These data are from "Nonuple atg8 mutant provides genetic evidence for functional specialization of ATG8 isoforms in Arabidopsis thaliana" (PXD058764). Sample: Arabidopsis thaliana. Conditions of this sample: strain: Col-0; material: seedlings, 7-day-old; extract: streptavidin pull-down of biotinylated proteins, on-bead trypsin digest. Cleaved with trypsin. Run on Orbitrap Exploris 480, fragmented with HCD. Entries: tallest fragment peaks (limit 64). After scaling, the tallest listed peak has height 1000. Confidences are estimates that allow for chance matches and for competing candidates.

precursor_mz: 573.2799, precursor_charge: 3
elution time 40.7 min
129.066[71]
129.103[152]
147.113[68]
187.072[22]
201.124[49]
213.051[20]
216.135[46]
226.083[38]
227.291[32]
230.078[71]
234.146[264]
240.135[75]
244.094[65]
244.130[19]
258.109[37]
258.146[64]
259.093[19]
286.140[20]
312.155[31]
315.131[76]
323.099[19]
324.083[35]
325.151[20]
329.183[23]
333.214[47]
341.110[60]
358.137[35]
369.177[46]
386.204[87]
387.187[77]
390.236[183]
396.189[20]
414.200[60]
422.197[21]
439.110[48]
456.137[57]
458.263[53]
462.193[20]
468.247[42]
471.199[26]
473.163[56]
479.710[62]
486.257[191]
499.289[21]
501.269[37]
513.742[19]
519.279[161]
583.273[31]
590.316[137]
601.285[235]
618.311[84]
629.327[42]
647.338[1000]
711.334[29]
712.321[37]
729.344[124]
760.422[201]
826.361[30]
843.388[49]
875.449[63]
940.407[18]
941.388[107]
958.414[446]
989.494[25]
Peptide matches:
* KEEVDQNDLGAEGVSK: firm, 99%
Modifications: none | Formula: C70H116N20O30 | Calculated monoisotopic mass: 1716.8166 Da | Mass error: +0.7 ppm | Intensity explained: 86% | Bond coverage: 14 of 15 | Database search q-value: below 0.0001 | Neutral mass: 1716.818 Da
Marked peaks:
147.113  y1
234.146  y2
333.214  y3
390.236  y4
519.279  y5
590.316  y6
647.338  y7
760.422  y8
875.449  y9
989.494  y10
258.146  b2
387.187  b3
486.257  b4
601.285  b5
729.344  b6
843.388  b7
422.197  b7 2+
958.414  b8
479.710  b8 2+
129.103  y1-H2O
216.135  y2-H2O
501.269  y5-H2O
629.327  y7-H2O
240.135  b2-H2O
369.177  b3-H2O
468.247  b4-H2O
583.273  b5-H2O
711.334  b6-H2O
712.321  b6-NH3
826.361  b7-NH3
940.407  b8-H2O
941.388  b8-NH3
471.199  b8-NH3 2+
458.263  a4
129.066  internal GA
187.072  internal EG
230.078  internal ND
244.094  internal DQ
244.130  internal GVS
258.109  internal GAE
259.093  internal EE
286.140  internal DLG
315.131  internal GAEG
358.137  internal DQN
473.163  internal DQND